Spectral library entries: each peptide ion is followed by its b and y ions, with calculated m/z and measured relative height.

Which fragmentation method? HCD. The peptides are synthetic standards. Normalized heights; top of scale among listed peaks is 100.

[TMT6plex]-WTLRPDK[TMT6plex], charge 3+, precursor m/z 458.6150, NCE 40
294.681 = 11 = y3^2
372.732 = 3 = y4^2
376.276 = 100 = y1
393.745 = 15 = b4^2
416.250 = 33 = b1
429.274 = 6 = y5^2
442.271 = 2 = b5^2
479.798 = 11 = y6^2
491.303 = 32 = y2
499.785 = 24 = b6^2
517.297 = 64 = b2
588.355 = 92 = y3
630.381 = 28 = b3
744.457 = 7 = y4
958.588 = 1 = y6
998.562 = 2 = b6

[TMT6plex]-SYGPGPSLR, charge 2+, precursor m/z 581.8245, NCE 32
175.119 = 62 = y1
288.203 = 6 = y2
317.202 = 31 = b1
472.288 = 6 = y4
480.266 = 30 = b2
537.287 = 51 = b3
626.362 = 24 = y6
683.383 = 45 = y7
691.361 = 100 = b5
846.447 = 47 = y8
875.446 = 67 = b7
988.530 = 43 = b8

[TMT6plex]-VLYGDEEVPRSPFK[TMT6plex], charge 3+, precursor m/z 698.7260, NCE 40
310.702 = 5 = y3^2
329.239 = 100 = b1
376.276 = 59 = y1
442.323 = 55 = b2
480.795 = 13 = y6^2
523.344 = 12 = y2
530.329 = 20 = y7^2
594.851 = 8 = y8^2
605.386 = 15 = b3
620.397 = 41 = y3
659.372 = 12 = y9^2
662.407 = 7 = b4
707.429 = 26 = y4
777.434 = 35 = b5
826.928 = 3 = y12^2
883.470 = 2 = y13^2
906.477 = 16 = b6
1035.520 = 18 = b7
1134.588 = 3 = b8

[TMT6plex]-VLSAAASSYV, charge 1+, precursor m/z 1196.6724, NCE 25
329.239 = 24 = b1
442.323 = 32 = b2
526.251 = 1 = y5
529.355 = 27 = b3
600.392 = 48 = b4
671.429 = 81 = b5
742.466 = 100 = b6
755.357 = 1 = y8
829.498 = 71 = b7
868.441 = 6 = y9
916.530 = 52 = b8
1079.593 = 44 = b9

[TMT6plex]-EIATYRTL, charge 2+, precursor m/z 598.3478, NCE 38
132.102 = 18 = y1
233.150 = 28 = y2
359.213 = 92 = b1
389.251 = 11 = y3
472.297 = 43 = b2
482.277 = 94 = b6^2
532.801 = 40 = b7^2
543.334 = 72 = b3
552.314 = 10 = y4
644.382 = 100 = b4
653.362 = 12 = y5
724.399 = 45 = y6
807.445 = 26 = b5
837.483 = 56 = y7

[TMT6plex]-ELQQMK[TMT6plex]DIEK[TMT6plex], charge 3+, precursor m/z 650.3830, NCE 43
359.213 = 100 = b1
376.276 = 63 = y1
472.297 = 41 = b2
505.318 = 30 = y2
545.847 = 6 = y5^2
600.355 = 39 = b3
608.860 = 8 = b6^2
611.367 = 8 = y6^2
618.402 = 43 = y3
666.373 = 41 = b7^2
675.397 = 6 = y7^2
722.915 = 3 = b8^2
728.414 = 29 = b4
733.429 = 24 = y4
739.426 = 6 = y8^2
787.437 = 6 = b9^2
795.968 = 9 = y9^2
859.455 = 13 = b5

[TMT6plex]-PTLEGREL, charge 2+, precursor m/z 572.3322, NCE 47
132.102 = 24 = y1
261.145 = 3 = y2
417.246 = 7 = y3
428.271 = 100 = b2
442.264 = 15 = b6^2
474.267 = 76 = y4
506.785 = 4 = b7^2
541.355 = 64 = b3
603.310 = 23 = y5
670.397 = 50 = b4
716.394 = 9 = y6
727.419 = 25 = b5
817.441 = 11 = y7

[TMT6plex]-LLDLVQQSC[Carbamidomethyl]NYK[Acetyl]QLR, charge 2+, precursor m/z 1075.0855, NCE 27
175.119 = 30 = y1
288.203 = 12 = y2
343.254 = 41 = b1
416.262 = 10 = y3
456.338 = 28 = b2
571.365 = 100 = b3
586.367 = 7 = y4
684.449 = 32 = b4
749.430 = 6 = y5
783.518 = 37 = b5
863.473 = 4 = y6
911.576 = 13 = b6
1023.504 = 3 = y7
1039.635 = 11 = b7
1110.536 = 7 = y8
1126.667 = 5 = b8
1238.595 = 5 = y9
1366.653 = 6 = y10

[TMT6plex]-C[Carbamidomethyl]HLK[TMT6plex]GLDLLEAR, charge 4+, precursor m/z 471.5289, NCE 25
175.119 = 10 = y1
244.645 = 5 = y4^2
246.156 = 26 = y2
264.134 = 15 = b2^2
301.187 = 1 = y5^2
320.676 = 11 = b3^2
333.205 = 31 = b4^3
352.213 = 29 = b5^3
358.701 = 1 = y6^2
375.199 = 33 = y3
389.907 = 20 = b6^3
428.250 = 100 = b7^3
465.944 = 43 = b8^3
488.283 = 32 = y4
503.639 = 11 = b9^3
527.260 = 26 = b2
527.815 = 6 = b5^2
546.653 = 18 = b10^3
584.357 = 10 = b6^2
601.367 = 21 = y5
622.382 = 39 = y9^2
641.871 = 29 = b7^2
678.924 = 10 = y10^2
698.413 = 20 = b8^2
716.394 = 37 = y6
754.955 = 3 = b9^2
829.478 = 4 = y7
886.499 = 15 = y8

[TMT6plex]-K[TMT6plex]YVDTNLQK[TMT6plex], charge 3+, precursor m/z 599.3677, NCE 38
294.218 = 11 = b1^2
309.213 = 1 = y3^2
375.749 = 23 = b2^2
376.276 = 32 = y1
425.284 = 18 = b3^2
482.797 = 100 = b4^2
504.334 = 34 = y2
533.321 = 14 = b5^2
587.428 = 4 = b1
590.342 = 45 = b6^2
617.418 = 13 = y3
646.884 = 12 = b7^2
710.914 = 6 = b8^2
731.461 = 6 = y4
750.491 = 2 = b2
832.509 = 16 = y5
849.560 = 1 = b3
947.536 = 6 = y6
964.587 = 4 = b4
1046.604 = 2 = y7
1179.677 = 3 = b6
1209.668 = 2 = y8
1292.761 = 1 = b7

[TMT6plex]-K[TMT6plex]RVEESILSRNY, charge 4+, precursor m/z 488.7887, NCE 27
367.566 = 50 = b5^3
396.576 = 100 = b6^3
434.271 = 100 = b7^3
471.966 = 100 = b8^3
539.257 = 100 = y4
594.361 = 50 = b6^2
650.903 = 50 = b7^2
652.341 = 100 = y5

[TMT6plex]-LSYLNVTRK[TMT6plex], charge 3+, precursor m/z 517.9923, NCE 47
266.692 = 4 = y2^2
317.216 = 3 = y3^2
343.254 = 44 = b1
366.750 = 4 = y4^2
376.276 = 78 = y1
423.772 = 3 = y5^2
430.286 = 98 = b2
480.314 = 6 = y6^2
532.377 = 3 = y2
561.845 = 3 = y7^2
588.851 = 2 = b8^2
593.350 = 100 = b3
605.361 = 10 = y8^2
633.424 = 4 = y3
706.434 = 38 = b4
820.477 = 39 = b5
846.536 = 7 = y5
919.545 = 5 = b6
959.620 = 7 = y6
1122.683 = 3 = y7
1209.715 = 5 = y8